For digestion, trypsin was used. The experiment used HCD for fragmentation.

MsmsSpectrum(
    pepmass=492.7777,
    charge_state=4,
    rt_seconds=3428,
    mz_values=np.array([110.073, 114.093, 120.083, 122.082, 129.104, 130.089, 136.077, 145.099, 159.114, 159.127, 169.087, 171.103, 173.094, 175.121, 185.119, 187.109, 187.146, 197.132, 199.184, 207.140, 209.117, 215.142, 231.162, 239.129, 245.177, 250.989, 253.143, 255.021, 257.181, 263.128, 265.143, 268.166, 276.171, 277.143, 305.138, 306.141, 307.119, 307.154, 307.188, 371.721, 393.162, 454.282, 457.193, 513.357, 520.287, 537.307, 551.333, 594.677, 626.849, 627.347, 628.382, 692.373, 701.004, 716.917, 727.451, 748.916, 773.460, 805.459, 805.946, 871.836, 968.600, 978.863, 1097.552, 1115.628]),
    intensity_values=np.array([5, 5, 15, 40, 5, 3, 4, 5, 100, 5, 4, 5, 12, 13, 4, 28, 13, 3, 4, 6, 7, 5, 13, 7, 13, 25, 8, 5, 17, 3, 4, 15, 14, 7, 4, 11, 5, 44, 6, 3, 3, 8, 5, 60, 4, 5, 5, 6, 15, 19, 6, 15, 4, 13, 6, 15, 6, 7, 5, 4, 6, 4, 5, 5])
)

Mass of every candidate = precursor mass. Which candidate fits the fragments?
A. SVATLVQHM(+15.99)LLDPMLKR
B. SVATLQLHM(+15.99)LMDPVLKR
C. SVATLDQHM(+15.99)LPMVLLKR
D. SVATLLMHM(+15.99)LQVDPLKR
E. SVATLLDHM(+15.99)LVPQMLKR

Answer D: SVATLLMHM(+15.99)LQVDPLKR. Compare the matched b and y ions: 5 for A, 6 for B, 5 for C, 13 for D and 7 for E.

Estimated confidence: very high
Peak labels:
110.073 immonium H
145.099 AT-CO internal
159.114 a2+
173.094 AT internal
175.121 y1+
187.109 b2+
187.146 TL-CO internal
197.132 TL-H2O internal
215.142 TL internal
257.181 y4++
513.357 y4+
537.307 y13+++
594.677 y15+++
626.849 y10++
627.347 y10++ M+1
628.382 y5+
692.373 y11++
716.917 y12-CH4SO++
727.451 y6+
748.916 y12++
773.460 y13-CH4SO++
805.459 y13++
968.600 y8+
1115.628 y9+